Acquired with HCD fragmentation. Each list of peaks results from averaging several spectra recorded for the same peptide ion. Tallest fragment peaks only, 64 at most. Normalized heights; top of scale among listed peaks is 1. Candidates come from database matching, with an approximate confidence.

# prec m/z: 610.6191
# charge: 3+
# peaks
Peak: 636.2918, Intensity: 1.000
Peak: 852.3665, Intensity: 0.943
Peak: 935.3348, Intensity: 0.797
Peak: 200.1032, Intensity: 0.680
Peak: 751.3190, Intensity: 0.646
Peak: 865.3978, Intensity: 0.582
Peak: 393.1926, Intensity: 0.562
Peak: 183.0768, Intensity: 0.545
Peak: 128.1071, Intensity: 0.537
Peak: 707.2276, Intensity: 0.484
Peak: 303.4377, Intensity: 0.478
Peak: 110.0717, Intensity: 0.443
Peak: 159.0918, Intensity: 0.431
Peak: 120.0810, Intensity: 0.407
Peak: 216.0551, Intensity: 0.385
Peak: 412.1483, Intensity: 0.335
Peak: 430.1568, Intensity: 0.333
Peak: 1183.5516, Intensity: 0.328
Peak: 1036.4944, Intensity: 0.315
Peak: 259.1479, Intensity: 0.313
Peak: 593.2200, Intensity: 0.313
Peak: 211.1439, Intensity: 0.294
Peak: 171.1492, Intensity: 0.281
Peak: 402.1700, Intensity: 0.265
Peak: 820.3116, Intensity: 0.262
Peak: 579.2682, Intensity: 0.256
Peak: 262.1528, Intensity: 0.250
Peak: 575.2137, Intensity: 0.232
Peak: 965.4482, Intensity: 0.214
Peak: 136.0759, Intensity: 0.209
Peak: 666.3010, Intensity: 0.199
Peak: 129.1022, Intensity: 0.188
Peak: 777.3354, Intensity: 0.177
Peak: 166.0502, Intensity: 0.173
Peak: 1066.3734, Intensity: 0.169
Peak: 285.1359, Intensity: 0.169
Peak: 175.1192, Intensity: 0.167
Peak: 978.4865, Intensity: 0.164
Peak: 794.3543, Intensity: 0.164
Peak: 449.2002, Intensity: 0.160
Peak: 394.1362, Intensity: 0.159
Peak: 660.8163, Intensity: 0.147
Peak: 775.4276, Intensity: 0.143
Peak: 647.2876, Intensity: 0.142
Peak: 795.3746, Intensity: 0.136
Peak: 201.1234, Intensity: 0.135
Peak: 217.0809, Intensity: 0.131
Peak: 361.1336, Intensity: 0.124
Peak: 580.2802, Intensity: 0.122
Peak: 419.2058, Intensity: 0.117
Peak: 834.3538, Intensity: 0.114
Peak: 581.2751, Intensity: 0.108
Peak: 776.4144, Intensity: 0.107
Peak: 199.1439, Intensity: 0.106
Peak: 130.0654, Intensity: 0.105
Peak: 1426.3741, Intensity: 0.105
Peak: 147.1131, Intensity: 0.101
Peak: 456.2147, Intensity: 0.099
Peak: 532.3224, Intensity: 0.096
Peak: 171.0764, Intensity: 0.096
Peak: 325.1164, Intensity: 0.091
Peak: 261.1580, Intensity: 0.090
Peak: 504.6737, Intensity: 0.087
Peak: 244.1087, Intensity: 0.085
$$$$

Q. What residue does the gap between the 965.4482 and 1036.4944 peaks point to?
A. The distance between the peaks is 71.0462, which fits the residue mass of alanine (A), 71.0371.

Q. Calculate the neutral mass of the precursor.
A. Applying (m/z − 1.00728) × 3 yields 1828.835 Da.

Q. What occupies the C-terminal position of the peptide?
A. R, arginine.

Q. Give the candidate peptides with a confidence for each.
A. AQFYHFAITDGWMSR, probability 99%

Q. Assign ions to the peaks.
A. [(636.2918, "y5"), (852.3665, "y7"), (200.1032, "b2"), (751.3190, "y6"), (865.3978, "b7"), (393.1926, "y3"), (183.0768, "b2-NH3"), (110.0717, "immonium H"), (159.0918, "immonium W"), (120.0810, "immonium F"), (1183.5516, "y10"), (1036.4944, "y9"), (579.2682, "y4"), (262.1528, "y2"), (965.4482, "y8"), (136.0759, "immonium Y"), (777.3354, "b6-NH3"), (285.1359, "internal HF"), (175.1192, "y1"), (978.4865, "b8"), (794.3543, "b6"), (660.8163, "y11(2+)"), (647.2876, "b5"), (217.0809, "internal TD"), (580.2802, "y4 isotope"), (834.3538, "y7-H2O"), (244.1087, "internal GW")]